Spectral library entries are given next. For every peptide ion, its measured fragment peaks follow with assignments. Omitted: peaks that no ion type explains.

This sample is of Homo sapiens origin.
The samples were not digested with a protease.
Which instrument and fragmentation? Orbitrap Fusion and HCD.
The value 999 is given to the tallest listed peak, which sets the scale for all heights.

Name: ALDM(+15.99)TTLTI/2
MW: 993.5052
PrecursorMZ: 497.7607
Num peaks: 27
86.096 999 L/I immonium
132.102 622 y1
157.134 273 a2
185.129 150 b2
201.123 25 int LD-CO
215.139 103 y2-H2O
229.118 27 int LD
233.150 532 y2
263.070 93 int DM(+15.99)
300.156 75 b3
346.107 37 int DM(+15.99)T-H2O
346.234 27 y3
364.118 23 int DM(+15.99)T
376.154 28 int LDM(+15.99)
429.271 34 y4-H2O
447.191 37 b4
488.755 228 precursor-H2O 2+
530.229 31 b5-H2O
548.240 31 b5
631.276 107 b6-H2O
649.287 85 b6
744.361 147 b7-H2O
762.370 219 b7
792.381 75 y7-H2O
799.419 28 b8-CH4SO
845.408 234 b8-H2O
863.417 240 b8
Reliability: 0.99

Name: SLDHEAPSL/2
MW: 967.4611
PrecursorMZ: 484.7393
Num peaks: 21
86.096 785 L/I immonium
110.071 243 H immonium
132.102 197 y1
173.129 999 a2
185.092 42 int PS
201.124 439 b2
219.134 55 y2
253.093 58 int DH
316.187 127 y3
375.675 57 b7 2+
382.137 41 int DHE
419.192 54 b8 2+
425.215 44 a4
453.210 48 b4
475.733 150 precursor-H2O 2+
554.257 40 a5
582.253 123 b5
653.290 360 b6
750.341 40 b7
819.363 77 b8-H2O
837.374 135 b8
Reliability: 0.99

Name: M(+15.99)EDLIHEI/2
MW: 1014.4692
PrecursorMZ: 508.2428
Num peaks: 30
84.044 227 E-H2O immonium
86.096 999 L/I immonium
102.055 133 E immonium
110.071 960 H immonium
132.102 150 y1
201.123 321 int DL-CO
229.118 70 int DL
239.114 51 int HE-CO
243.134 211 y2-H2O
249.091 98 a2
251.150 111 int IH
259.075 103 b2-H2O
267.109 188 int HE
277.085 129 b2
328.114 124 b3-CH4SO
380.193 82 y3-H2O
392.113 136 b3
398.204 411 y3
441.199 129 b4-CH4SO
442.695 98 b7 2+
476.243 428 precursor-CH4SO 2+
479.261 53 int DLIH
505.197 88 b4
511.288 127 y4
554.282 100 b5-CH4SO
618.284 73 b5
624.372 83 y5
739.399 249 y6
755.340 59 b6
868.442 69 y7
Reliability: 0.99

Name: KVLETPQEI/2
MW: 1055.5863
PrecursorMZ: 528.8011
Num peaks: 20
84.044 197 E-H2O immonium
84.081 175 K-NH3 immonium
86.096 999 L/I immonium
101.071 121 Q immonium
102.055 104 E immonium
132.102 389 y1
243.134 237 y2-H2O
261.145 40 y2
341.255 39 b3
355.162 44 int PQE
463.254 100 b8 2+
470.298 98 b4
486.256 108 y4
519.797 34 precursor-H2O 2+
520.294 36 precursor-H2O 2+ isotope
553.336 39 b5-H2O
571.345 155 b5
587.304 81 y5
796.457 149 b7
925.500 95 b8
Reliability: 0.99